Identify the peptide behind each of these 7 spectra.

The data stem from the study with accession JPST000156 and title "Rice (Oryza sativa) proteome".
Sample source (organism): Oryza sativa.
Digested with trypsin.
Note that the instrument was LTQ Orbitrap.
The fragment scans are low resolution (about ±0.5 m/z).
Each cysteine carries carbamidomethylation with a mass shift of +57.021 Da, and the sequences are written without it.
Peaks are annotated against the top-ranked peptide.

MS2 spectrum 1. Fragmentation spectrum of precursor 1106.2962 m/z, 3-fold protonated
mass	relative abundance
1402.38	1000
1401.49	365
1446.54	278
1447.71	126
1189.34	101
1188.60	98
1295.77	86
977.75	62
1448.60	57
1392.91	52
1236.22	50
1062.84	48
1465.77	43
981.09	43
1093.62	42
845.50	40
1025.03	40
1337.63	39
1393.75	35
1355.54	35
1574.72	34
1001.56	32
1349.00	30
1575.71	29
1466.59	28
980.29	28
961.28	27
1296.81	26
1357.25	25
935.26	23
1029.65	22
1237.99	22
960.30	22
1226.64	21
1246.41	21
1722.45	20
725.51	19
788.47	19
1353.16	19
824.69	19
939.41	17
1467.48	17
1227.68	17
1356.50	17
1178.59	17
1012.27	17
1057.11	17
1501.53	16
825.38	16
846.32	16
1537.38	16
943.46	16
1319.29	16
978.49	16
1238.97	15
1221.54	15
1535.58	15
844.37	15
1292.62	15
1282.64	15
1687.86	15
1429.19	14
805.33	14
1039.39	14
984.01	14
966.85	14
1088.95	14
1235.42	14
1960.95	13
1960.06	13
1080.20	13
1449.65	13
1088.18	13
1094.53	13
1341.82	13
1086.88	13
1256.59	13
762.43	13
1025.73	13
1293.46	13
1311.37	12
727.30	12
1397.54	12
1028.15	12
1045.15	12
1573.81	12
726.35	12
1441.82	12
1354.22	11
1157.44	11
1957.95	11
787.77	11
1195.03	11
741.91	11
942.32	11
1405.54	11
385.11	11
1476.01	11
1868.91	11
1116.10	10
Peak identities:
845.50	y8
846.32	y8 iso1
960.30	y9
977.75	y28^3
980.29	y19^2
1025.03	y30^3
1188.60	y23^2
1226.64	b24-H2O^2
1246.41	y24^2
1295.77	y25^2
1337.63	b13-H2O
1355.54	b13
1356.50	b13 iso1
1401.49	y27^2
1446.54	y13
1447.71	y13 iso1
1465.77	y28^2
1574.72	y14
Ranking: {"ELAAKPDVDGFLVGGASLKPEFIDIINSATVK selected as M+2": "confident"}
Molecular formula: C151H244N36O47
Measured neutral mass: 3315.867 Da (M+2 peak)
Order not shown by the fragments: E1-L2, P6-D7, G10-V13, G14-L18, P20-I23, I25-K32

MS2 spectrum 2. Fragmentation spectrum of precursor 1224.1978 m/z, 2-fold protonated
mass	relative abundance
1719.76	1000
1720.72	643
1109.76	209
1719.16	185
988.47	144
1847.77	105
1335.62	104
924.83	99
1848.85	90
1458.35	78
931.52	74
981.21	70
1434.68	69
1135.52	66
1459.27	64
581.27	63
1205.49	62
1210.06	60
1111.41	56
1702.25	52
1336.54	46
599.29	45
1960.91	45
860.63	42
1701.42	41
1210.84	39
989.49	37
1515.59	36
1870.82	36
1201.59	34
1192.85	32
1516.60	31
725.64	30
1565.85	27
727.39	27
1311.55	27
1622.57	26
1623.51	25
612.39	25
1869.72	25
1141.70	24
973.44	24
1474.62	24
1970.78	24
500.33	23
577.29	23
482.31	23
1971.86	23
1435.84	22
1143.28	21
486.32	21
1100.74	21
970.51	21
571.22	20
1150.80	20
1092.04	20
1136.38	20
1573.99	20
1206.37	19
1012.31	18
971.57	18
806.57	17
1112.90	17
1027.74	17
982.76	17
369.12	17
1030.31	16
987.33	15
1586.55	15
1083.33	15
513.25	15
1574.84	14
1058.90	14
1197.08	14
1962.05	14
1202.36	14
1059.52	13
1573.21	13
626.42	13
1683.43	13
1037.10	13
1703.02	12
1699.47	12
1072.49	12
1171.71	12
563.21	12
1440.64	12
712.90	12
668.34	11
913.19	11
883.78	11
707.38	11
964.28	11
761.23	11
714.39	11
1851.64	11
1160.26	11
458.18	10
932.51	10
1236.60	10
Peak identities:
486.32	b5
571.22	a6
577.29	y5
581.27	b6-H2O
599.29	b6
727.39	b7
860.63	y17^2
924.83	y18^2
931.52	y9
932.51	y9 iso1
970.51	y10-H2O
981.21	y19^2
988.47	y10
989.49	y10 iso1
1109.76	y22^2
1111.41	b11
1135.52	y11
1136.38	y11 iso1
1311.55	b13
1335.62	y13
1336.54	y13 iso1
1434.68	y14
1435.84	y14 iso1
1515.59	b15
1516.60	b15 iso1
1565.85	y15
1622.57	y16
1623.51	y16 iso1
1719.76	y17
1720.72	y17 iso1
1847.77	y18
1848.85	y18 iso1
1960.91	y19
1962.05	y19 iso1
1970.78	b20
1971.86	b20 iso1
Ranking: {"VETGVLKPGMVVTFGPSGLTTEVK selected as M+1": "confident"}
Molecular formula: C110H184N26O34S
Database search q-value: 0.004
Measured neutral mass: 2446.381 Da (M+1 peak)
Order not shown by the fragments: V1-E2, T3-V5, V12-T13, P16-L19, T21-K24

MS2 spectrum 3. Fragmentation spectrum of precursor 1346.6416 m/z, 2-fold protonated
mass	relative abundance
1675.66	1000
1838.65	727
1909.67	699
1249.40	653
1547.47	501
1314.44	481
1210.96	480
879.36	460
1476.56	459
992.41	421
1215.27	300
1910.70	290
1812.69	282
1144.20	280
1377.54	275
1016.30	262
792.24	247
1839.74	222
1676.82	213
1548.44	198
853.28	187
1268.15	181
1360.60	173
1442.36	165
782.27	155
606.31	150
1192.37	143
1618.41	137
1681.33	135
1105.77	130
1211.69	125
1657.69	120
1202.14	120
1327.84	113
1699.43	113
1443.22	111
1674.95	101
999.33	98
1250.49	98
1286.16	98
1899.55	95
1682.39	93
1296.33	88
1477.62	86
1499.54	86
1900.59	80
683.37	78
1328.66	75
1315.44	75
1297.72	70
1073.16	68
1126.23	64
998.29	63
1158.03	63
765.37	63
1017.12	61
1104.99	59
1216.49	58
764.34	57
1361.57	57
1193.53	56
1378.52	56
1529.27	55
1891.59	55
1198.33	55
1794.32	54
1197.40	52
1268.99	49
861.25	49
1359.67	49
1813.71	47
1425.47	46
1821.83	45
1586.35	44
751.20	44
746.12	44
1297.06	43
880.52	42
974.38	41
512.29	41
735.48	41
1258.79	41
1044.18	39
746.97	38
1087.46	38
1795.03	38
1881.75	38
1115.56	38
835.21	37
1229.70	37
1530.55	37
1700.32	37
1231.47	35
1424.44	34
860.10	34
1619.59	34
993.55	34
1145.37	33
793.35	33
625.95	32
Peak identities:
606.31	y6
764.34	b8-H2O
782.27	b8
792.24	y8
793.35	y8 iso1
835.21	b9-H2O
853.28	b9
861.25	y9-H2O
879.36	y9
880.52	y9 iso1
974.38	y10-H2O
992.41	y10
993.55	y10 iso1
998.29	b10-H2O
999.33	b10-NH3
1016.30	b10
1017.12	b10 iso1
1073.16	b11
1087.46	y11-H2O
1104.99	y23^2
1126.23	b12-H2O
1144.20	b12
1145.37	b12 iso1
1192.37	y12
1193.53	y12 iso1
1197.40	b13-H2O
1198.33	b13-NH3
1202.14	y25-H2O^2
1210.96	y25^2
1215.27	b13
1231.47	y13-H2O
1249.40	y13
1250.49	y13 iso1
1268.15	y26^2
1296.33	b14-H2O
1314.44	b14
1315.44	b14 iso1
1360.60	y14-NH3
1361.57	y14-NH3 iso1
1377.54	y14
1378.52	y14 iso1
1424.44	b15-H2O
1425.47	b15-NH3
1442.36	b15
1443.22	b15 iso1
1476.56	y15
1477.62	y15 iso1
1499.54	b16
1530.55	y16-NH3
1547.47	y16
1548.44	y16 iso1
1618.41	y17
1619.59	y17 iso1
1657.69	y18-H2O
1675.66	y18
1676.82	y18 iso1
1699.43	b18
1700.32	b18 iso1
1812.69	b19
1813.71	b19 iso1
1838.65	y19
1839.74	y19 iso1
1881.75	b20-H2O
1891.59	y20-H2O
1899.55	b20
1900.59	b20 iso1
1909.67	y20
1910.70	y20 iso1
Ranking: {"GVNPDEAVAYGAAVQGSILSGEGGDETK selected as M+1": "confident"}
Molecular formula: C113H179N31O45
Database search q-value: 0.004
Measured neutral mass: 2691.269 Da (M+1 peak)
Order not shown by the fragments: G1-V2, P4-D5, E6-V8, S17-I18, G21-E22, G23-K28

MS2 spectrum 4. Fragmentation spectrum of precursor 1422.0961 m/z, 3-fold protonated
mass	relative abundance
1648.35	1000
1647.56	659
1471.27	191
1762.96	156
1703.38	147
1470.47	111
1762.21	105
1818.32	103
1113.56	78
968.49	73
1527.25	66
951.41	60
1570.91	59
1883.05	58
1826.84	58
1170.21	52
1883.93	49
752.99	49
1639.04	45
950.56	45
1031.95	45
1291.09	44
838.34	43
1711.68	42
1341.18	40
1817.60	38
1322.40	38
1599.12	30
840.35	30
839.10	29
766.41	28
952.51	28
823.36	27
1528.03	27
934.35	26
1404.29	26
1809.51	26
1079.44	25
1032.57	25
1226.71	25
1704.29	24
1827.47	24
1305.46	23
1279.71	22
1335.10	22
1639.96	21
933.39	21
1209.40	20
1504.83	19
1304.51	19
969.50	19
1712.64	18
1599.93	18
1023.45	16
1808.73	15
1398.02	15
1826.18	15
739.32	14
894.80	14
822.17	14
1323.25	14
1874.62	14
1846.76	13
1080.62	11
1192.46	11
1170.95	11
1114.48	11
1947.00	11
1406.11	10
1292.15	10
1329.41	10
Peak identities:
752.99	y13^2
766.41	y6
823.36	b7-NH3
840.35	b7
950.56	b8-H2O
951.41	b8-NH3
952.51	b8-NH3 iso1
968.49	b8
969.50	b8 iso1
1031.95	y18^2
1079.44	y9
1080.62	y9 iso1
1113.56	y19^2
1170.21	y20^2
1226.71	y21^2
1279.71	y11
1291.09	y22^2
1341.18	y35^3
1470.47	y25^2
1570.91	y27^2
1647.56	y29^2
1762.21	y31^2
1818.32	y32-NH3^2
1883.05	y33^2
Ranking: {"LQQQLQTQPGSLPFDEILYCNIGNPQSLGQKPVTFFR selected as M+2": "confident"}
Molecular formula: C192H297N51O57S
Measured neutral mass: 4263.266 Da (M+2 peak)
Order not shown by the fragments: L1-Q2, L5-Q6, P9-G10, S11-L12, P13-D15, C20-N24, P25-Q26, S27-L28, G29-K31, P32-R37

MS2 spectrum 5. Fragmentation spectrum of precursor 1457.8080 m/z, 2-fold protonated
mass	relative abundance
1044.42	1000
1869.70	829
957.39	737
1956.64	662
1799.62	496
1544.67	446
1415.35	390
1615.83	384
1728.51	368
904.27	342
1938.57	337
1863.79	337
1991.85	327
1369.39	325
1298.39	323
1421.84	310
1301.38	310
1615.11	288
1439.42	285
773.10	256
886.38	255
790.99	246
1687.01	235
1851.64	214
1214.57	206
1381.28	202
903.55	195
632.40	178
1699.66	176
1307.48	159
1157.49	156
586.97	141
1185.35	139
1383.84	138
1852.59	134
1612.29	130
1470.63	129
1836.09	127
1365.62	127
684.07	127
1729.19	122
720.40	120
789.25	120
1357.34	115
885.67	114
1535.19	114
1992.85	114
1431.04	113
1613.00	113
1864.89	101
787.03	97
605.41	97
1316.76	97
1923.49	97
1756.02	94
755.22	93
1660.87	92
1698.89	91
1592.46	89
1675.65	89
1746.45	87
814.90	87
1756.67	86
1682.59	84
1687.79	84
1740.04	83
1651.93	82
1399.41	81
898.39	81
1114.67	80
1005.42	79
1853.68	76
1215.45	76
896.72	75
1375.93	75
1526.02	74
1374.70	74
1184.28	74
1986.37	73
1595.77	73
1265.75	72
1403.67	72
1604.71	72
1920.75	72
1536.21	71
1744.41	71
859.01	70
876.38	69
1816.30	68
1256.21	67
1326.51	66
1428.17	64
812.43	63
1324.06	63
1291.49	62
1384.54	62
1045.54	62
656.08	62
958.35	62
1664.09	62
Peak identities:
586.97	b6-H2O
773.10	b8-H2O
790.99	b8
904.27	b9
957.39	y9
958.35	y9 iso1
1005.42	y20^2
1044.42	y10
1045.54	y10 iso1
1157.49	y11
1185.35	b12
1214.57	y12
1215.45	y12 iso1
1298.39	b13
1301.38	y13
1369.39	b14
1415.35	y14
1544.67	y15
1615.83	y16
1682.59	b17-NH3
1699.66	b17
1728.51	y17
1756.67	b18
1799.62	y18
1851.64	b19-H2O
1852.59	b19-H2O iso1
1869.70	b19
1956.64	b20
Ranking: {"SFADALDAIPLALAENSGLSPIDTLTAVK selected as M+1": "confident"}
Molecular formula: C130H213N31O44
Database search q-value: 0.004
Measured neutral mass: 2913.601 Da (M+1 peak)
Order not shown by the fragments: S1-A8, P10-L11, P21-K29

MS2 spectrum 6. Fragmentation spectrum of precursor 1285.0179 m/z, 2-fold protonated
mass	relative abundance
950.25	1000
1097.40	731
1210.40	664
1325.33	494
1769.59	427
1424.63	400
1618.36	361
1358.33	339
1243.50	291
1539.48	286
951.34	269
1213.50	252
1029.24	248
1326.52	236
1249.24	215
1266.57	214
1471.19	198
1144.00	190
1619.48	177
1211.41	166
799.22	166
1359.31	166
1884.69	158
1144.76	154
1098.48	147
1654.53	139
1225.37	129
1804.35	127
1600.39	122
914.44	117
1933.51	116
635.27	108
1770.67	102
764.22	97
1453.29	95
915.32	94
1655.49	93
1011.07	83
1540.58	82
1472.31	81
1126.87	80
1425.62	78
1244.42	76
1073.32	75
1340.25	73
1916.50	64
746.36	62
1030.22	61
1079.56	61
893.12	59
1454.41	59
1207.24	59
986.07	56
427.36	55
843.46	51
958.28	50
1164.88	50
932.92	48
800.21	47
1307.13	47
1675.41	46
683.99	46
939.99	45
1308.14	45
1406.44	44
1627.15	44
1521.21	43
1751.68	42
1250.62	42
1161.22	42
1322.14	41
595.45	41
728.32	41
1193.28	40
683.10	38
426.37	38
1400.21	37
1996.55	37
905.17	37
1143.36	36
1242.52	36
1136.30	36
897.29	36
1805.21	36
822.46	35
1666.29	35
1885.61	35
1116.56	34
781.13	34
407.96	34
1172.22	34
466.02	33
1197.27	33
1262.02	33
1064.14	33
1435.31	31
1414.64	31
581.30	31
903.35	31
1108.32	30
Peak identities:
407.96	b5-H2O
635.27	y5
683.99	b7
764.22	y6
781.13	b8-H2O
799.22	b8
800.21	b8 iso1
893.12	y7
914.44	b9
950.25	y8
951.34	y8 iso1
1011.07	b10-H2O
1029.24	b10
1030.22	b10 iso1
1097.40	y9
1098.48	y9 iso1
1164.88	y20^2
1210.40	y10
1211.41	y10 iso1
1225.37	b12-H2O
1243.50	b12
1244.42	b12 iso1
1249.24	y22^2
1325.33	y11
1326.52	y11 iso1
1340.25	b13-H2O
1358.33	b13
1359.31	b13 iso1
1406.44	y12-H2O
1424.63	y12
1425.62	y12 iso1
1453.29	b14-H2O
1454.41	b14-H2O iso1
1471.19	b14
1472.31	b14 iso1
1539.48	y13
1540.58	y13 iso1
1600.39	b15-H2O
1618.36	b15
1619.48	b15 iso1
1654.53	y14
1655.49	y14 iso1
1675.41	b16
1751.68	y15-H2O
1769.59	y15
1770.67	y15 iso1
1804.35	b17
1805.21	b17 iso1
1884.69	y16
1885.61	y16 iso1
1933.51	b18
1996.55	y17-NH3
Ranking: {"APAADEEDDDDVDLFGEETEEEK selected as M+1": "confident"}
Molecular formula: C105H154N24O51
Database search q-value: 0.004
Measured neutral mass: 2568.021 Da (M+1 peak)
Order not shown by the fragments: P2-A3, A4-E7, T19-K23

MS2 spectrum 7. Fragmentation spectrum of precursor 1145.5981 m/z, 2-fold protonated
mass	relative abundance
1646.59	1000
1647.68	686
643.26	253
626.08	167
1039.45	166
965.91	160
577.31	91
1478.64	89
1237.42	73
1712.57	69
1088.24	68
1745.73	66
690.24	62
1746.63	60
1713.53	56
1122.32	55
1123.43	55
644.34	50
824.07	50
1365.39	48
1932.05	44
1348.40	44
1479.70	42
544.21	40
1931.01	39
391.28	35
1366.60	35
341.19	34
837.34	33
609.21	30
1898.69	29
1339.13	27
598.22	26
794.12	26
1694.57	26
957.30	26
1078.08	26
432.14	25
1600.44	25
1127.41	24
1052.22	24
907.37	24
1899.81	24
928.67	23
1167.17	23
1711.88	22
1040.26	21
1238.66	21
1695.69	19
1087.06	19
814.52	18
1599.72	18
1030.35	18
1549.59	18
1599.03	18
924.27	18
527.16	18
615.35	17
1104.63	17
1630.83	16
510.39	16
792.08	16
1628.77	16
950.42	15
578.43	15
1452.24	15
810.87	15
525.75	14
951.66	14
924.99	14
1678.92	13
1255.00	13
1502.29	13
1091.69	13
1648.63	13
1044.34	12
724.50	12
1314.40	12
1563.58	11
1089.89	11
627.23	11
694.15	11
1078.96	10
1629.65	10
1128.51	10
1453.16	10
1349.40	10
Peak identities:
341.19	b3-H2O
391.28	y3
544.21	b5
577.31	y4
578.43	y4 iso1
626.08	b6-NH3
627.23	b6-NH3 iso1
643.26	b6
644.34	b6 iso1
690.24	y5
794.12	b8-NH3
824.07	y14^2
837.34	y6
907.37	b9-NH3
965.91	y17^2
1039.45	y18^2
1122.32	y9
1237.42	y10
1348.40	y11-NH3
1349.40	y11-NH3 iso1
1365.39	y11
1478.64	y12
1479.70	y12 iso1
1646.59	y14
1647.68	y14 iso1
1712.57	b16
1713.53	b16 iso1
1745.73	y15
1746.63	y15 iso1
1898.69	b17
1899.81	b17 iso1
1931.01	y17
1932.05	y17 iso1
Ranking: {"NPFGQVPALQDGDLFLWESR selected as M+1": "confident"}
Molecular formula: C105H153N27O31
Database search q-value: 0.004
Measured neutral mass: 2289.182 Da (M+1 peak)
Order not shown by the fragments: N1-P2, G4-Q5, P7-A8, G12-L14, E18-R20